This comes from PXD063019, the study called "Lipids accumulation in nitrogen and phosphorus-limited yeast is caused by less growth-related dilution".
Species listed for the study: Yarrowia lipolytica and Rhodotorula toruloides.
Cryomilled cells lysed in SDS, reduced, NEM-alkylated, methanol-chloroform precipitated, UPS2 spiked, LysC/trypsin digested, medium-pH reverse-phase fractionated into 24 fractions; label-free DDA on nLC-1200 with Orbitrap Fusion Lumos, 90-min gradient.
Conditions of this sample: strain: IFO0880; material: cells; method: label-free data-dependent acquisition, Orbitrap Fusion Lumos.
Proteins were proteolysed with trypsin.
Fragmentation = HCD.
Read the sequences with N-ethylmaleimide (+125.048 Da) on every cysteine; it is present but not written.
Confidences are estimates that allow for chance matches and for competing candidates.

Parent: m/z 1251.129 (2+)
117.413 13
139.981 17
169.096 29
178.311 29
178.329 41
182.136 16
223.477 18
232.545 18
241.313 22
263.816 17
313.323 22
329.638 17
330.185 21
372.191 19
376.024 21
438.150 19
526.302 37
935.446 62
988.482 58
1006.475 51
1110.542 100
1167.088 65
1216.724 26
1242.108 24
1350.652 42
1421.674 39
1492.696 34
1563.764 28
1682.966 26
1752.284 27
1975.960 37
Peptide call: PALPFPDTVAAAASSVAGPSSGSSTQK (90%)
Formula: C108H173N29O39; Monoisotopic mass: 2500.2445 Da; Explained intensity: 61%; Backbone bonds with an ion: 9 of 26; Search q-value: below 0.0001; From protein: Alpha-aminoadipate reductase (FGENESH: predicted gene_10.165, A0A0K3CL97); Position in protein: 937-963
Peak identities:
- b2, 169.096
- b5, 526.302
- y10, 935.446
- y22++, 988.482
- y11, 1006.475
- y24++, 1110.542
- y25++, 1167.088
- prec-H2O++, 1242.108
- y15, 1350.652
- y16, 1421.674
- y17, 1492.696
- y18, 1563.764
- y22, 1975.960